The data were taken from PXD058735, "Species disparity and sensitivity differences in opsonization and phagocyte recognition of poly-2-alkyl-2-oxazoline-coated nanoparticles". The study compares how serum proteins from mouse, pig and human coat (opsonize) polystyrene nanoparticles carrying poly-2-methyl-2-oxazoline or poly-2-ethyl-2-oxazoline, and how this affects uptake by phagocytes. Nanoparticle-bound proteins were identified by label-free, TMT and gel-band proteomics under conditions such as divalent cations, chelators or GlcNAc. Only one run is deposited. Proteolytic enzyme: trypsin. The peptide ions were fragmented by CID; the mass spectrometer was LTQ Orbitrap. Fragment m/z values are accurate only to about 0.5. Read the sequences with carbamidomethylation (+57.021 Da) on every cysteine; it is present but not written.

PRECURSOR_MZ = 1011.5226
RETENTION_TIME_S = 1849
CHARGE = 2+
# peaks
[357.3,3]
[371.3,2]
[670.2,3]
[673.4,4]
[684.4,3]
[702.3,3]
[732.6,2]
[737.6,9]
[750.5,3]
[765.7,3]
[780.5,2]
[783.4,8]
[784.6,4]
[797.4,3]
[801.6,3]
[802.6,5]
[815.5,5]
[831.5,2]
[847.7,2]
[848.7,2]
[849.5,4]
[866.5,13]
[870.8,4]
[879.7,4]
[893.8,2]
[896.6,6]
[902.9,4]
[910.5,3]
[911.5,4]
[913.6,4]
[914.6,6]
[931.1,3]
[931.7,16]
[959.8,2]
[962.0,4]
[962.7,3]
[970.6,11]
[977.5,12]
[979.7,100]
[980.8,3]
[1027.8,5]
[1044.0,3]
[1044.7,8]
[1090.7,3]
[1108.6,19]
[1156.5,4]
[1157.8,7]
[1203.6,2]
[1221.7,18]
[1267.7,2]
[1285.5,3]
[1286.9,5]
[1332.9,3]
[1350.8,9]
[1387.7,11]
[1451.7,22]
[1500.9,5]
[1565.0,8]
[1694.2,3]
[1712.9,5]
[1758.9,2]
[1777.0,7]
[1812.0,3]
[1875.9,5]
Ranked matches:
  VTQELTELIEESM[Oxidation]KEVK (confident, 99%)
Modified residues: oxidation on M13 | Theoretical neutral mass: 2021.0238 Da | Observed mass: 2021.031 Da | Order not fixed by the main ion series: V1-T2, S12-E15
Assigned peaks: y6 737.6 | y7 866.5 | y9 1108.6 | y10 1221.7 | y11 1350.8 | y12 1451.7 | y13 1565.0 | y14(2+) 847.7 | y15(2+) 911.5 | b7 801.6 | b8 914.6 | b9 1027.8 | b15 1777.0 | b16 1875.9 | y3-H2O 357.3 | y7-NH3 849.5 | y8-H2O 977.5 | y9-H2O 1090.7 | y10-H2O 1203.6 | y11-H2O 1332.9 | b8-H2O 896.6 | b11-H2O 1267.7 | b15-H2O 1758.9